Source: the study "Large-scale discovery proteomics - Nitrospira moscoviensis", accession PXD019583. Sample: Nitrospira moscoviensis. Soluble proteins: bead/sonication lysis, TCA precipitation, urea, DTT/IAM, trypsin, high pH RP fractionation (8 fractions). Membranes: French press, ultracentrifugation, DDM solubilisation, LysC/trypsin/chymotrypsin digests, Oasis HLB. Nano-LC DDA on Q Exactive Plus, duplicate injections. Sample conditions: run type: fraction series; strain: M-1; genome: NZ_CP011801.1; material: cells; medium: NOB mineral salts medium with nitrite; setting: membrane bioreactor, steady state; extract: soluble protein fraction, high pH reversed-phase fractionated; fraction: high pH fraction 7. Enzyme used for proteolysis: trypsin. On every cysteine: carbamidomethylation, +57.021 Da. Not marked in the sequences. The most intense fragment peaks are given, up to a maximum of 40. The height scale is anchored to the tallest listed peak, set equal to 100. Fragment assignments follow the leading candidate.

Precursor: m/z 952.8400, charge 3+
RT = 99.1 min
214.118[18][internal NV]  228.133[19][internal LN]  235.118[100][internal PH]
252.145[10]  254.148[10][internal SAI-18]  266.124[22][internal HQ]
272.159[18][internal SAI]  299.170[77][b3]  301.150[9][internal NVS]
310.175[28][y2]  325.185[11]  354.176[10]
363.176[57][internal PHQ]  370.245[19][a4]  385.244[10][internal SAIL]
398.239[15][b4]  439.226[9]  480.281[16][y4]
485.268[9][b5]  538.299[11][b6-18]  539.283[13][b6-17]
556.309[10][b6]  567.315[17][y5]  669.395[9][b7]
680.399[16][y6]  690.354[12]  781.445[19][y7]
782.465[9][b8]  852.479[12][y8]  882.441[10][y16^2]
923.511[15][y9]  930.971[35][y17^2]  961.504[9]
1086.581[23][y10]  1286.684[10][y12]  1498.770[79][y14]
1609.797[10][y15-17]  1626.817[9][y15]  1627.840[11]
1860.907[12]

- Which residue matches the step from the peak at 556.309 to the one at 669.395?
  A gap of 113.086 fits leucine or isoleucine (L/I), residue mass 113.084.

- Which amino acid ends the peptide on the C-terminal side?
  K = lysine.

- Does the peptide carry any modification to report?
  Nope.

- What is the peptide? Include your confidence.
  ALNVSAILVDPHQPDTVYAATLSGLYK - 99%

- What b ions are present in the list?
  b3, b4, b5, b6, b7 and b8.